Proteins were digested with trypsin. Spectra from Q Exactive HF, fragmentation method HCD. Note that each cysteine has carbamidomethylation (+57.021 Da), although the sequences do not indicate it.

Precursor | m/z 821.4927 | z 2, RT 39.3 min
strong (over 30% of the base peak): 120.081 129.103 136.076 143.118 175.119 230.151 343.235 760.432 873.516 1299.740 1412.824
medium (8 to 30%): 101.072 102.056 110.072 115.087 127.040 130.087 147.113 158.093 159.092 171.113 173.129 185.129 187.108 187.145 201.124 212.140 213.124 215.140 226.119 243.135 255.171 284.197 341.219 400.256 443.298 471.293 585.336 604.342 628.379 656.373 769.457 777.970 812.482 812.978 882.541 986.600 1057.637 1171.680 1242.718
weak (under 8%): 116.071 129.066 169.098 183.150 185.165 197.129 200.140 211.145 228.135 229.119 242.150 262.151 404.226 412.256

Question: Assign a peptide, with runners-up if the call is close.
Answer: SK[Methyl]LGANAILGVSLAASR
Assignment confidence: 0.90

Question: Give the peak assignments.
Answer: internal-GA-CO 101.072 | internal-GA 129.066 | internal-LG-CO 143.118 | y1-NH3+ 158.093 | internal-VS-H2O 169.098 | internal-LG 171.113 | internal-SL-CO 173.129 | y1+ 175.119 | internal-AI 185.129 | internal-VS 187.108 | internal-SL 201.124 | b2-H2O+ 212.140 | b2-NH3+ 213.124 | b2+ 230.151 | internal-LGA 242.150 | y2+ 262.151 | internal-ILG 284.197 | b3+ 343.235 | b4+ 400.256 | y4+ 404.226 | internal-NAIL 412.256 | a5+ 443.298 | b5+ 471.293 | b6+ 585.336 | y6+ 604.342 | a7+ 628.379 | b7+ 656.373 | y8+ 760.432 | b8+ 769.457 | y16++ 777.970 | parent-H2O++ 812.482 | parent-NH3++ 812.978 | y9+ 873.516 | b9+ 882.541 | y10+ 986.600 | y11+ 1057.637 | y12+ 1171.680 | y13+ 1242.718 | y14+ 1299.740 | y15+ 1412.824

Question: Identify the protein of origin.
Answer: Enolase 1 (ENO1, P00924, Saccharomyces cerevisiae), residues 104 to 120.

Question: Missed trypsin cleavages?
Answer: No.

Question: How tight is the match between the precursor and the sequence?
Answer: theoretical_mz=821.4860; error=+8.2 ppm.